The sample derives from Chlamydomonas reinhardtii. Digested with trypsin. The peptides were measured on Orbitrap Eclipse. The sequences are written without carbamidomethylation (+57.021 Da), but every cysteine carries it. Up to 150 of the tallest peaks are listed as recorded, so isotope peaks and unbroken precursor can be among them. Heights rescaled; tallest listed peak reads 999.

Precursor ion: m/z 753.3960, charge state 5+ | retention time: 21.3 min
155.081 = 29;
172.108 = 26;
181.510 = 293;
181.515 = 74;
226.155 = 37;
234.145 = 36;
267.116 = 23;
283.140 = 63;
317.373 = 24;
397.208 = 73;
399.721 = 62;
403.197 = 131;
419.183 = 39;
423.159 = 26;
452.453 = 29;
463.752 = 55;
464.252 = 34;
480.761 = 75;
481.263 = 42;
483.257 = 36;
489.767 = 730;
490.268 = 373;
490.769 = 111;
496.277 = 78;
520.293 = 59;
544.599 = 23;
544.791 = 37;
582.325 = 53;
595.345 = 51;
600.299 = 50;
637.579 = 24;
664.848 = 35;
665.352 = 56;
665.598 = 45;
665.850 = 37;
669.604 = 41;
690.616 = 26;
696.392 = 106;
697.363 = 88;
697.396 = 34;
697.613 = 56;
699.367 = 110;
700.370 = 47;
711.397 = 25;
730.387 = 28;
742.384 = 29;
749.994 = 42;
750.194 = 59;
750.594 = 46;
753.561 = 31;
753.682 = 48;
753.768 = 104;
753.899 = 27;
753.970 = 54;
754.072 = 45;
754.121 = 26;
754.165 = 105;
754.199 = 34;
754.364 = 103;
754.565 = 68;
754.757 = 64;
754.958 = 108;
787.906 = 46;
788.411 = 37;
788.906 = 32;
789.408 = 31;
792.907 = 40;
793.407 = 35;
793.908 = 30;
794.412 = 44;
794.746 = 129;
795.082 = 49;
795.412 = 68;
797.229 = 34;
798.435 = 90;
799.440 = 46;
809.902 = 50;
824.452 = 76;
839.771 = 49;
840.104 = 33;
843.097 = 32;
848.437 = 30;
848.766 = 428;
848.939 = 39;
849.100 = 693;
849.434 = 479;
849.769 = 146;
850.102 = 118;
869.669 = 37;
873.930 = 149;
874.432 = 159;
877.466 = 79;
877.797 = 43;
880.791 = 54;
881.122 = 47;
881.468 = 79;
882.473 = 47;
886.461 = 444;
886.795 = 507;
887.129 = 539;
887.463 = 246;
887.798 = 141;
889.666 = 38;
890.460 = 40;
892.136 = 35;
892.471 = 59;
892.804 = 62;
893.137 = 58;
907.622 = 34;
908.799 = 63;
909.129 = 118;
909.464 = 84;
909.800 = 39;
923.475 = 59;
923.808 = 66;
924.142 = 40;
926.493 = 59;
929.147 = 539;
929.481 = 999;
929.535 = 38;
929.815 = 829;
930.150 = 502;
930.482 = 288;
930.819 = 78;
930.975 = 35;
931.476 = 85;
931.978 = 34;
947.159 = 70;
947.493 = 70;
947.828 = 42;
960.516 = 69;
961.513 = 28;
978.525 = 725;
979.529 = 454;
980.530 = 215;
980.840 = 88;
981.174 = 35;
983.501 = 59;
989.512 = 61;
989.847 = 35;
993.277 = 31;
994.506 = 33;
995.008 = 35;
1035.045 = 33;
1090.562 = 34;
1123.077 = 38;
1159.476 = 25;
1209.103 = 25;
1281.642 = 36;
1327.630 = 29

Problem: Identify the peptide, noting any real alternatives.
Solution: KPTSGEVVQLGDGRVGDGEVRPFYLQPGQTVVYSK (prob. 99%)

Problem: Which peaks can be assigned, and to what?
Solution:
internal PG	155.081
b2	226.155
y2	234.145
internal QPG	283.140
y3	397.208
b8(2+)	399.721
b9(2+)	463.752
b9(2+) isotope	464.252
y9-H2O(2+)	480.761
y9-H2O(2+) isotope	481.263
internal PGQTV	483.257
y9(2+)	489.767
y9(2+) isotope	490.268
y9(2+) 2nd isotope	490.769
y4	496.277
b10(2+)	520.293
y10-H2O(2+)	544.791
internal PGQTVV	582.325
y5	595.345
b6	600.299
y6	696.392
y6 isotope	697.396
b7	699.367
b7 isotope	700.370
precursor-NH3(5+)	749.994
precursor-NH3(5+) isotope	750.194
b23(3+)	794.412
b8	798.435
b8 isotope	799.440
y7	824.452
b17(2+)	848.437
b24(3+)	848.766
b17(2+) isotope	848.939
b24(3+) isotope	849.100
b24(3+) 2nd isotope	849.434
b24(3+) 3rd isotope	849.769
y8	881.468
y8 isotope	882.473
b25(3+)	886.461
b25(3+) isotope	886.795
b25(3+) 2nd isotope	887.129
b25(3+) 3rd isotope	887.463
y25(3+)	908.799
y25(3+) isotope	909.129
y25(3+) 2nd isotope	909.464
y25(3+) 3rd isotope	909.800
b9	926.493
b26(3+)	929.147
b26(3+) isotope	929.481
b26(3+) 2nd isotope	929.815
b26(3+) 3rd isotope	930.150
y9-H2O	960.516
y9-H2O isotope	961.513
y9	978.525
y9 isotope	979.529
y9 2nd isotope	980.530